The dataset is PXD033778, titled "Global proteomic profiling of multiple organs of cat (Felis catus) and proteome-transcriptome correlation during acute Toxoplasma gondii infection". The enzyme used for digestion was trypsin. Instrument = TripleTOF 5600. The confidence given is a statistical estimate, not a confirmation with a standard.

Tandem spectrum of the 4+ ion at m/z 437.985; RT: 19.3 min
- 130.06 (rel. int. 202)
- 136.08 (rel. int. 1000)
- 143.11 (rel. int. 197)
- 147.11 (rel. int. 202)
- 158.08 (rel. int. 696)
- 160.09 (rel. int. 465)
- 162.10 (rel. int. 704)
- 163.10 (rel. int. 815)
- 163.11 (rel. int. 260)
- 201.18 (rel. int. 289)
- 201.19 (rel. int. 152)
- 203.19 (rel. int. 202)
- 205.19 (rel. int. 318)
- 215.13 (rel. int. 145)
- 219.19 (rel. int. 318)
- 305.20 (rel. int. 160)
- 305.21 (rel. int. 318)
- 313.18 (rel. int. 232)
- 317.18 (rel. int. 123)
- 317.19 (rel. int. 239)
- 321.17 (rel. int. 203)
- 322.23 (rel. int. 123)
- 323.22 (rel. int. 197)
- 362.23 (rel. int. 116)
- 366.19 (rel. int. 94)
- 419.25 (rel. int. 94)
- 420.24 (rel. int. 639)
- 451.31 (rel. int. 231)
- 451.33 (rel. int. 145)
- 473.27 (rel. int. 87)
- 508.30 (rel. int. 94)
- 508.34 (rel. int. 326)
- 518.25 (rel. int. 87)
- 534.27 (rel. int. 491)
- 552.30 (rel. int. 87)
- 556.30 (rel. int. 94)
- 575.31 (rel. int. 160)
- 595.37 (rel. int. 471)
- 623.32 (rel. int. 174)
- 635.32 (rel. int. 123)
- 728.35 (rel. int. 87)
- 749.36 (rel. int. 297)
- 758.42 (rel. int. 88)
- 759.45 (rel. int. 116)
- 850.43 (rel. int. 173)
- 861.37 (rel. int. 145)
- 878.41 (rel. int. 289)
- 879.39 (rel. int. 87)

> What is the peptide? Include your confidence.
[+304.2054]-DNTNEIYSGK[+304.2054]
Probability: 99%

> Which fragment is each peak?
ion	m/z
imm. Y	136.08
b1	420.24
b2	534.27
y3	595.37
y2	508.34
b4	749.36
b5	878.41
y1	451.31
b5-NH3	861.37
b3	635.32
y4	758.42

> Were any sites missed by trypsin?
No site was missed.